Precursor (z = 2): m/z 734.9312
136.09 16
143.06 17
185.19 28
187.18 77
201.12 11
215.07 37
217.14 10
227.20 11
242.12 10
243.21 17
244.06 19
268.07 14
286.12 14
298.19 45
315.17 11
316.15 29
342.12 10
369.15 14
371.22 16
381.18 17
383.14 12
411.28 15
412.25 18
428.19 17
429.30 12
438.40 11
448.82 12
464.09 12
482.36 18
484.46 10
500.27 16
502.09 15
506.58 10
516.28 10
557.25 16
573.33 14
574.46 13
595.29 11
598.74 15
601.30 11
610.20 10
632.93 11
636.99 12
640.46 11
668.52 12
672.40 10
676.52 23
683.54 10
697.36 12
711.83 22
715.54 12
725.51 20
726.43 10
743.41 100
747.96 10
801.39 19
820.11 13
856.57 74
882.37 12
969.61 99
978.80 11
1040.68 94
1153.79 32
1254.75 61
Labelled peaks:
m/z 185.19: y1
m/z 557.25: y4
m/z 743.41: y5
m/z 856.57: y6
m/z 969.61: y7
m/z 1040.68: y8
m/z 1254.75: y10
m/z 215.07: b2
m/z 500.27: b5
m/z 482.36: b5-H2O
m/z 187.18: a2
m/z 298.19: y2-H2O or b3-H2O
m/z 316.15: y2 or b3
m/z 411.28: b4-H2O or y3-H2O
m/z 412.25: y3-NH3 or b4-NH3
m/z 429.30: y3 or b4
m/z 1153.79: y9 or b10
Shortlist:
- TLTLALIWQLMR[+10.0083] (confidence 99%)
Calculated mass: 1467.8511 Da; Mass error: -2.2 ppm; Cleavages seen: 7 of 11; Measured neutral mass: 1467.848 Da; Residues whose order the peaks leave open: T1-L2, T3-L4, Q9-M11

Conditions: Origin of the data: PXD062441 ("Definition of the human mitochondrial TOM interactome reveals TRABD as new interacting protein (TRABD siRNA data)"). Organism of origin: Homo sapiens. Conditions of this sample: strain: HEK293 Flp-In T-REx; material: whole cell lysate; medium: SILAC DMEM high glucose with 10% dialyzed FBS; time: 72 h after siRNA transfection; silac mix: TRABD siRNA versus non-targeting siRNA. Enzyme used for proteolysis: trypsin. Fragmentation by HCD; spectra measured on Orbitrap Ascend. Fragment tolerance: 0.5 m/z.